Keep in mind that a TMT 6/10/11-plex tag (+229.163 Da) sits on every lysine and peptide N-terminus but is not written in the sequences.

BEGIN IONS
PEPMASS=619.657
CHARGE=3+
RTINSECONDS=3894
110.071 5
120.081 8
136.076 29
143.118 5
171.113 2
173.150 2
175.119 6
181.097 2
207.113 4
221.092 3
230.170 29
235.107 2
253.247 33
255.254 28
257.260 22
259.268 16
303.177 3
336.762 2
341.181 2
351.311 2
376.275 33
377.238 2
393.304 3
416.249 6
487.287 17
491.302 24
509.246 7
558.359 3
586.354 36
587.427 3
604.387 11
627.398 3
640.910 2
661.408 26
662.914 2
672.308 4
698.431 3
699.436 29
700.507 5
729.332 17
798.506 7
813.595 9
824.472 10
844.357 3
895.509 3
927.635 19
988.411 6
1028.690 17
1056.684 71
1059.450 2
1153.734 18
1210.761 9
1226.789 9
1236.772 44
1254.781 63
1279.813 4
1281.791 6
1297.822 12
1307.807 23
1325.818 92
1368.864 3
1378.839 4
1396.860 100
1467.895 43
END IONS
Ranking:
1) WAVLVAGSN[Deamidated]GYGNYR	confident, 99%
Modified residues: deamidation on N9
Elemental formula: C82[13C]4H126N21[15N]O24
Bonds covered: 11 of 14
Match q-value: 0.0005
Observed mass: 1855.949 Da
Stretches of unproven order: G7-S8, G12-Y14
Fragment ions: y1+ 175.12; y4+ 509.25; y5+ 672.31; y6+ 729.33; y7+ 844.36; y9+ 988.41; y10+ 1059.45; b1+ 416.25; b2+ 487.29; b3+ 586.35; b4+ 699.44; b5+ 798.51; a3+ 558.36; imm Y 136.08; intact tag 230.17

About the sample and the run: Derived from Lathyrus oleraceus subsp. oleraceus. Sample details: material: seed protein isolate. The protease used was trypsin. The mass spectrometer used for acquisition was Q Exactive.